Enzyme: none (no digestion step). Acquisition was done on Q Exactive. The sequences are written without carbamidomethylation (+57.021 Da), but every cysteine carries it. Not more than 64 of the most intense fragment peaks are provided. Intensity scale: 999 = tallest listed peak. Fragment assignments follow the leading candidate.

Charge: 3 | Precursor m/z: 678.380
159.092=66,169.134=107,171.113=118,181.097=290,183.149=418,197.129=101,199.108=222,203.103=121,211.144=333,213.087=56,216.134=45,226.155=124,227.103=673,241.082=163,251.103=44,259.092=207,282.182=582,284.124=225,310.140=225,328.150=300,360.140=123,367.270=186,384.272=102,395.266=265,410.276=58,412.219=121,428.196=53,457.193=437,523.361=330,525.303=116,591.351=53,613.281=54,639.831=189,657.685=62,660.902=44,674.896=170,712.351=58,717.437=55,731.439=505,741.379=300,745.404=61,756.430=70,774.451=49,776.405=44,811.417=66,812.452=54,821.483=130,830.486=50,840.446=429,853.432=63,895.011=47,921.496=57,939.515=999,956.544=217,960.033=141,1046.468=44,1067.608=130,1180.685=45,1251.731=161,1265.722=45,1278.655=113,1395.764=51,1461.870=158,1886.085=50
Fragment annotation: 226.155 -> b2+ | 412.219 -> b4+ | 525.303 -> b5+ | 741.379 -> b7+ | 840.446 -> b8+ | 939.515 -> b9+ | 1067.608 -> b10+ | 674.896 -> b13++ | 1461.870 -> b14+ | 731.439 -> b14++ | 830.486 -> b16++ | 895.011 -> b17++ | 227.103 -> y2-H2O+ | 457.193 -> y4-H2O+ | 921.496 -> b9-H2O+ | 821.483 -> b16-H2O++ | 812.452 -> a8+ | 171.113 -> int(PT-CO) | 181.097 -> int(PT-H2O) | 183.149 -> int(PI-CO) | 199.108 -> int(PT) | 211.144 -> int(PI) | 241.082 -> int(EE-H2O) | 259.092 -> int(EE) | 282.182 -> int(PIA) | 284.124 -> int(PAD) | 310.140 -> int(PTE-H2O) | 328.150 -> int(PTE) | 360.140 -> int(TEE) | 395.266 -> int(PIAL) | 410.276 -> int(KPIA) | 613.281 -> int(PADITD)
Best candidate: KPADITDVVKPIALPTEEP
ID confidence: 98%
Alternative assignments: none close
Mods: none
Calculated mass: 2032.1092 Da
Share of listed intensity explained: 74%
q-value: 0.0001
Stretches of unproven order: K1-P2, A3-D4, T6-D7, P11-A13, P15-T16, E18-P19